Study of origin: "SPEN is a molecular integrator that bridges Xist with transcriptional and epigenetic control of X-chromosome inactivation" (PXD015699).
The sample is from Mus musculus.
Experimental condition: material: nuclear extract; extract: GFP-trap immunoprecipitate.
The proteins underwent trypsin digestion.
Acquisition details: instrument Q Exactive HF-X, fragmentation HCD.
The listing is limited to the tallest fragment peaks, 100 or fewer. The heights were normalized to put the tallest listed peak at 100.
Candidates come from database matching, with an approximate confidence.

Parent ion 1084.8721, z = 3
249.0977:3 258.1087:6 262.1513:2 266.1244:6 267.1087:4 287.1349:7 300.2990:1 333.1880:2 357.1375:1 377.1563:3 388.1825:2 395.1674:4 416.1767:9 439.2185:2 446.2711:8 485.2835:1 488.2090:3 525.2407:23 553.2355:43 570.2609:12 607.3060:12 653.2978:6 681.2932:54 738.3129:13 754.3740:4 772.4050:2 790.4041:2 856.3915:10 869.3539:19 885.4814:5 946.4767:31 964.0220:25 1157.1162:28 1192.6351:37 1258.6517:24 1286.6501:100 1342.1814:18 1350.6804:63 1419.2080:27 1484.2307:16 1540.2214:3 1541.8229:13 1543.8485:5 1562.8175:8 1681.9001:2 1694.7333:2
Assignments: 262.15 y2 +SR | 333.19 y3 +A | 446.27 y4 +L | 790.40 y7 +TNE | 1541.82 y14 | 964.02 y18++ | 1157.12 y22++ | 1192.64 y23++ +A | 1286.65 y25++ +GM | 1350.68 y26++ +Q | 1419.21 y27++ +H | 287.13 b3 +SAQ | 416.18 b4 +E | 553.24 b5 +H | 681.29 b6 +Q | 738.31 b7 +G | 869.35 b8 +M | 856.39 b17++ | 1342.18 y26-NH3++ | 1694.73 b17-NH3 | 388.18 a4 | 525.24 a5 | 653.30 a6 | 249.10 int. EH-H2O | 258.11 int. QE | 266.12 int. HQ | 267.11 int. EH | 377.16 int. QEH-H2O | 395.17 int. QEH
Proposed peptide: SAQEHQGMASGLEGTARPNILVSQTNELASR 90%
Precursor mass error: -0.3 ppm; Matched intensity: 80%; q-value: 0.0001; From protein: Transcription factor 20 (Tcf20, Q9EPQ8); Protein's organism: Mus musculus; Precursor neutral mass: 3251.594 Da; Residues whose order the peaks leave open: S1-Q3, S10-E13, G14-R17, P18-Q24, T25-E27, S30-R31